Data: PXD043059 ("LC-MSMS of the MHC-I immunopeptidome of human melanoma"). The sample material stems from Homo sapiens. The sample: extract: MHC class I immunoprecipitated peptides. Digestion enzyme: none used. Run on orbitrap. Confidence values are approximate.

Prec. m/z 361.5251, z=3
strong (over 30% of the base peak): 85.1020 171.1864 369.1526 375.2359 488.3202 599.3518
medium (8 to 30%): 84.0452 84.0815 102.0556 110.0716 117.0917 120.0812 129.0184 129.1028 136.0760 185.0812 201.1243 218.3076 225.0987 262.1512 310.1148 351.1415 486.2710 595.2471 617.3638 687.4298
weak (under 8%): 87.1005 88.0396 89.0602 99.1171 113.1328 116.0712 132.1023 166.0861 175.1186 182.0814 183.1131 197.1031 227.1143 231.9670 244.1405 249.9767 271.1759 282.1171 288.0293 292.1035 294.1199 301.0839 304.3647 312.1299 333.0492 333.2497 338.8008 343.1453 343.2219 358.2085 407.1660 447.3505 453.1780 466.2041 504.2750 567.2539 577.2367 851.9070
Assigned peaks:
ion	m/z
y1 +I	132.10
y3 +SR	375.24
y4 +I	488.32
y5 +E	617.36
b2 +SH	225.10
b3 +S	312.13
b4 +G	369.15
b4^2	185.08
b5 +P	466.20
b6 +E	595.25
y2-NH3	271.18
y3-NH3	358.21
y5-H2O	599.35
b3-H2O	294.12
b4-H2O	351.14
b6-H2O	577.24
a2	197.10
a6	567.25
int. IS-H2O	183.11
int. IS	201.12
int. SR	244.14
int. EISR	486.27
Imm-E-H2O	84.05
Imm-E	102.06
Imm-H	110.07
Putative peptide: SHSGPEISRI (prob. 99%)
Monoisotopic mass: 1081.5516 Da; Explained intensity: 56%; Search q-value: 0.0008; Species: Homo sapiens; Stretches of unproven order: S1-H2, S8-R9